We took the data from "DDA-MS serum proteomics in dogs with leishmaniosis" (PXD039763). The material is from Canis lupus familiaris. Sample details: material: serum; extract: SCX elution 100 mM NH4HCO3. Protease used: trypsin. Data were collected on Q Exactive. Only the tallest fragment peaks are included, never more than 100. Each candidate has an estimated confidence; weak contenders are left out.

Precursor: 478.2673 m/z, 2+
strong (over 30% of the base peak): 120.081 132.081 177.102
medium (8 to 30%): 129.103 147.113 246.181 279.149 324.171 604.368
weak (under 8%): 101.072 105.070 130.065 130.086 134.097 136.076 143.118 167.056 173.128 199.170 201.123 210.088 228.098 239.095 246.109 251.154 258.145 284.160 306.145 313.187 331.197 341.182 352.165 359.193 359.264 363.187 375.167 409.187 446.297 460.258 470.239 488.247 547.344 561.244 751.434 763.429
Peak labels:
120.081,immonium F
129.103,y1-H2O
130.086,y1-NH3
147.113,y1
173.128,internal SI-CO
177.102,a1
201.123,internal SI
228.098,internal GTS-H2O
246.109,internal GTS
246.181,y2
306.145,internal FGT
324.171,a2
352.165,b2
359.193,internal GTSI
359.264,y3
409.187,b3
446.297,y4
547.344,y5
604.368,y6
751.434,y7
Proposed peptide: [Carbamidomethyl]-FFGTSIVK (prob. 0.90)
Mods: carbamidomethylation on the N-terminus | Chemical formula: C46H70N10O12 | Precursor error: +2.7 ppm | Share of listed intensity explained: 68% | Bond coverage: 7 of 7 | Observed mass: 954.520 Da | Residues whose order the peaks leave open: none